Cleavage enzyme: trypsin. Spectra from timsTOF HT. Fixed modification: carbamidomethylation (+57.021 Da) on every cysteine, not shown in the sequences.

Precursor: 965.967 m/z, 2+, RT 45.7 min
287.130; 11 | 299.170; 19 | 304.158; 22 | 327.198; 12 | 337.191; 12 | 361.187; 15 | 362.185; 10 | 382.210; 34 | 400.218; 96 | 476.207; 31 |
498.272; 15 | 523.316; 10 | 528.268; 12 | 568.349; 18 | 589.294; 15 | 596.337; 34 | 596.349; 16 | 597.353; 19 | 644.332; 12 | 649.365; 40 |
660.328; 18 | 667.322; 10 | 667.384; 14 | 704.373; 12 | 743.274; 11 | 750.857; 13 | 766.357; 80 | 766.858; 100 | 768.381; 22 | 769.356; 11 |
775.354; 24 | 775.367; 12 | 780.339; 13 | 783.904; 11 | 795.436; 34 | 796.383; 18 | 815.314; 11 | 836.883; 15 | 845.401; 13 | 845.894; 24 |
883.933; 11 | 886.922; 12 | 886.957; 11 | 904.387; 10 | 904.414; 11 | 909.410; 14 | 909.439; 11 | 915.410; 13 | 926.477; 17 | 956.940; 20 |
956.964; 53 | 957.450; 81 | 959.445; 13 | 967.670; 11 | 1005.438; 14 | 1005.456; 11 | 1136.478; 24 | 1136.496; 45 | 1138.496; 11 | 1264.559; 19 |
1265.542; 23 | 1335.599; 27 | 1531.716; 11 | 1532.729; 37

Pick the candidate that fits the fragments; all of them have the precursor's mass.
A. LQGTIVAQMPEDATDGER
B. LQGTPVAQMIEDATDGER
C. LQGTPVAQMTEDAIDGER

C - LQGTPVAQMTEDAIDGER. Matched b and y ions by option: 9 for A, 17 for B and 21 for C.

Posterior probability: 99%
Fragment assignments: y14++ iso1 at 766.858; b4+ at 400.218; p-NH3++ at 957.450; y14++ at 766.357; p-H2O++ at 956.964; y10+ at 1136.496; b7-H2O+ at 649.365; b6+ at 596.337; b4-H2O+ at 382.210; b8+ at 795.436; y4+ at 476.207; y12+ at 1335.599; y7+ at 775.354; y2+ at 304.158; b3+ at 299.170; y11+ at 1264.559; a6+ at 568.349; y6+ at 660.328; b9+ at 926.477; y3+ at 361.187; y16-NH3++ at 836.883; y5+ at 589.294; b7+ at 667.384; y17++ at 909.410; y16++ at 845.401; y9+ at 1005.456; y14+ at 1531.716; y2-NH3+ at 287.130; y8+ at 904.414; b9-NH3+ at 909.439